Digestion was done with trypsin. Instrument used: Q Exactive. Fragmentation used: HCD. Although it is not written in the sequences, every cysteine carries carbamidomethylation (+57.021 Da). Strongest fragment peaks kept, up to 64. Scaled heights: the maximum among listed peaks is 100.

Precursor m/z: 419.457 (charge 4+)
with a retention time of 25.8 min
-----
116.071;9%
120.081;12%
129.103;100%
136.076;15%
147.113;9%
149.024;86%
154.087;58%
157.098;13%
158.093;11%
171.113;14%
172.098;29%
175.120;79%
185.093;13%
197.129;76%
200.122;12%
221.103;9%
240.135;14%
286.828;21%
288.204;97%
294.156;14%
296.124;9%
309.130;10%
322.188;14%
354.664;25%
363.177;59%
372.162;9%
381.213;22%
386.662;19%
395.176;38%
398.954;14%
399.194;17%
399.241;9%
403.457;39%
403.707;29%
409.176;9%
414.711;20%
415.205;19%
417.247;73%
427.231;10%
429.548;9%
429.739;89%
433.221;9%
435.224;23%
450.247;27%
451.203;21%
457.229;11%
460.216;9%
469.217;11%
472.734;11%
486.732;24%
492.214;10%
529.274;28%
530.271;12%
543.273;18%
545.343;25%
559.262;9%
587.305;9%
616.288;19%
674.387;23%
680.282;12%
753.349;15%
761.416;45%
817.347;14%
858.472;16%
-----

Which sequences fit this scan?
(-17.03)-QLM(+15.99)HNGHPSEKEIR [near certain]

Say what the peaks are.
y2: 288.20
y7^2: 429.74
y1: 175.12
a2: 197.13
y3: 417.25
y6: 761.42
prec-CH4SO^4: 403.46
prec-CH4SO^4 13C: 403.71
y4: 545.34
y5: 674.39
y11^3: 435.22
y6^2: 381.21
y7^3: 286.83
prec-NH3^4: 415.21
b6-CH4SO: 616.29
y7: 858.47
b7-CH4SO: 753.35
b7: 817.35
internal-PS: 185.09
internal-PS-CO: 157.10
b6: 680.28
y3-H2O^2: 200.12
y1-NH3: 158.09
internal-HNG: 309.13
b9-H2O^2: 492.21
b5-CH4SO: 559.26
b7^2: 409.18
b3: 372.16
y3-H2O: 399.24

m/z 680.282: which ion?
The peak at m/z 680.282 comes from b6, that is, the first 6 residues (QLMHNG), charge 1+.

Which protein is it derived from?
Spectrin beta chain, non-erythrocytic 1 (Sptbn1, Q62261, Mus musculus), residues 914 to 927.

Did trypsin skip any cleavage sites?
1 altogether: after K11.